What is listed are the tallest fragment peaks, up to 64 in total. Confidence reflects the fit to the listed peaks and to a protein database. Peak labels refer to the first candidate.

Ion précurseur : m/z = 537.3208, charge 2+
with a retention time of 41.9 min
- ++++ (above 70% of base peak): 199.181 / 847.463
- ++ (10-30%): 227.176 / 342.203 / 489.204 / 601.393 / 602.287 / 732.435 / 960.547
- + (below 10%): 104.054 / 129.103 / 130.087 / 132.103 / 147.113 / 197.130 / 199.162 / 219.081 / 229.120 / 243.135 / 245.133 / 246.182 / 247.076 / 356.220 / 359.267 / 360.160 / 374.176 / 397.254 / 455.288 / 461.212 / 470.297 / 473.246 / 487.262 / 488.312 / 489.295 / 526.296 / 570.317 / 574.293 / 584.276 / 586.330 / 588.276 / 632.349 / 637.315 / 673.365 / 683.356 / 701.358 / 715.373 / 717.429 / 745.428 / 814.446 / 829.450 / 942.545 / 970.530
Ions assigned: 847.463 [y7+], 199.181 [a2+], 960.547 [y8+], 489.204 [int(DMLE)], 732.435 [y6+], 227.176 [b2+], 601.393 [y5+], 342.203 [b3+], 360.160 [int(LDM)], 359.267 [y3+], 488.312 [y4+], 147.113 [y1+], 246.182 [y2+], 247.076 [int(DM)], 243.135 [int(LE)], 715.373 [b6+], 374.176 [int(MLE)], 356.220 [int(LEL)], 130.087 [y1-NH3+], 473.246 [b4+], 487.262 [int(MLEL)], 829.450 [y7-H2O+], 470.297 [y4-H2O+], 219.081 [int(DM-CO)], 129.103 [y1-H2O+], 229.120 [int(LD)], 586.330 [b5+], 455.288 [int(LELV)], 104.054 [Imm-M], 245.133 [int(ML)], 942.545 [y8-H2O+]
Likeliest peptide: LLDMLELVK (99%)
Modifications: none; Chemical formula: C49H88N10O14S; Bonds covered: 8 of 8; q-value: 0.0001; Order not shown by the fragments: none

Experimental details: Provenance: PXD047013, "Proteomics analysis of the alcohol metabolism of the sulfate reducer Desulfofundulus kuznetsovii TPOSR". Biological source: Desulfofundulus sp. TPOSR. Sample conditions: strain: TPOSR (DSM 110707); genome: GCF_011393055.1; material: cells; treatment: lactate (20 mM) as electron donor; time: mid-exponential phase. The digest was prepared with trypsin. The spectra come from Orbitrap Exploris 480, and fragmentation was by HCD.